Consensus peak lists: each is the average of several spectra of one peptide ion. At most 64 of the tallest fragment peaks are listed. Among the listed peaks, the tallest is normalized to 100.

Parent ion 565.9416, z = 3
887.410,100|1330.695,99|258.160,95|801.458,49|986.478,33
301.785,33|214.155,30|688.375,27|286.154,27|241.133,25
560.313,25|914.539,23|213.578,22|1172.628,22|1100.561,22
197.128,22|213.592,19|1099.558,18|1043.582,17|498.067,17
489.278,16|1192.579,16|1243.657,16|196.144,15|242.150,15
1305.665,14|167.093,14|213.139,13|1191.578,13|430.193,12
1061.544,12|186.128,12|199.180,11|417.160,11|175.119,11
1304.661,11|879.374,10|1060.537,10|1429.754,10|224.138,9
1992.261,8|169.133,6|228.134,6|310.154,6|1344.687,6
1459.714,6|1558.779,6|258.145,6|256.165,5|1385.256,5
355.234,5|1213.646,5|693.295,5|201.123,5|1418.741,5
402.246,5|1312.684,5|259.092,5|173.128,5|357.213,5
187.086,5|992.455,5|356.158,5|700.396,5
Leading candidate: WVS(ph)AEEILQASNLR
Reliability: firm, 99%
Runners-up: -
Modifications: phosphorylation on S3
Elemental formula: C71H115N20O26P
Theoretical neutral mass: 1694.8029 Da
Share of listed intensity explained: 31%
Bond coverage: 11 of 13
Organism: Escherichia coli
Annotated peaks:
| m/z | ion |
|---|---|
| 175.119 | y(1) |
| 402.246 | y(3) |
| 489.278 | y(4) |
| 560.313 | y(5) |
| 688.375 | y(6) |
| 801.458 | y(7) |
| 914.539 | y(8) |
| 1043.582 | y(9) |
| 1172.628 | y(10) |
| 1243.657 | y(11) |
| 286.154 | b(2) |
| 1312.684 | y(12)-H3PO4 |
| 258.160 | a(2) |
| 355.234 | internal ILQ |

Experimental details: The sample under study is from Escherichia coli. The peptide ions were fragmented by HCD.